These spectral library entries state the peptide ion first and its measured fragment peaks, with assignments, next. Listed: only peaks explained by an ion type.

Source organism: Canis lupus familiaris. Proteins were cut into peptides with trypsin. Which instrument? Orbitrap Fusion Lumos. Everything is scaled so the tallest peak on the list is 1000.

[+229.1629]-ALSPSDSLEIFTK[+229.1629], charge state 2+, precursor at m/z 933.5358
230.170[1000] [cleaved tag]
273.212[212] [a1]
301.207[812] [b1]
376.276[508] [y1]
386.296[270] [a2]
414.291[692] [b2]
473.330[295] [a3]
477.324[268] [y2]
483.313[203] [b3-H2O]
501.324[786] [b3]
624.392[486] [y3]
737.476[302] [y4]
800.436[555] [b6]
866.523[366] [y5]
924.533[192] [parent-H2O^2]
979.608[192] [y6]
1000.554[274] [b8]
1066.639[412] [y7]
1129.591[614] [b9]
1365.745[425] [y10]
1452.777[228] [y11]
1565.869[183] [y12]
Estimated confidence: almost certain

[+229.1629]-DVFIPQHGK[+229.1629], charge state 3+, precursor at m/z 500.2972
110.071[191] [immonium H]
120.081[93] [immonium F]
198.124[33] [internal-PQ-CO]
226.118[76] [internal-PQ]
230.170[204] [cleaved tag]
345.198[145] [b1]
376.276[126] [y1]
398.237[51] [y5^2]
416.271[88] [a2]
433.298[616] [y2]
444.267[456] [b2]
563.340[149] [a3]
570.357[654] [y3]
591.335[1000] [b3]
676.424[148] [a4]
680.405[76] [y4-H2O]
698.411[29] [y4]
704.420[428] [b4]
795.469[130] [y5]
929.531[52] [b6]
Estimated confidence: almost certain

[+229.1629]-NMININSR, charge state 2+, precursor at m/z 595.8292
112.087[78] [immonium R-NH3]
158.092[112] [y1-NH3]
175.119[347] [y1]
200.139[71] [internal-IN-CO]
228.134[121] [internal-IN]
230.170[760] [cleaved tag]
245.124[75] [y2-NH3]
262.151[61] [y2]
316.217[104] [a1]
344.213[465] [b1]
359.169[187] [y3-NH3]
376.195[78] [y3]
447.259[194] [a2]
475.254[677] [b2]
489.280[125] [y4]
560.342[184] [a3]
586.293[81] [y5-NH3]
586.825[143] [parent-H2O^2]
587.317[340] [parent-NH3^2]
603.322[175] [y5]
685.356[75] [b4-NH3]
702.381[1000] [b4]
716.404[272] [y6]
787.472[89] [a5]
815.465[238] [b5]
847.448[206] [y7]
912.485[99] [b6-NH3]
929.511[85] [b6]
Estimated confidence: almost certain

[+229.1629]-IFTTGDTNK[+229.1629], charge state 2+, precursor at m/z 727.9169
230.170[1000] [cleaved tag]
315.260[281] [a1]
343.255[408] [b1]
376.276[189] [y1]
490.323[283] [b2]
591.370[339] [b3]
689.374[37] [y4-NH3]
763.418[123] [y5]
864.468[364] [b6]
965.515[162] [b7]
1079.565[49] [b8]
1094.571[41] [y8-H2O]
1112.583[335] [y8]
Estimated confidence: almost certain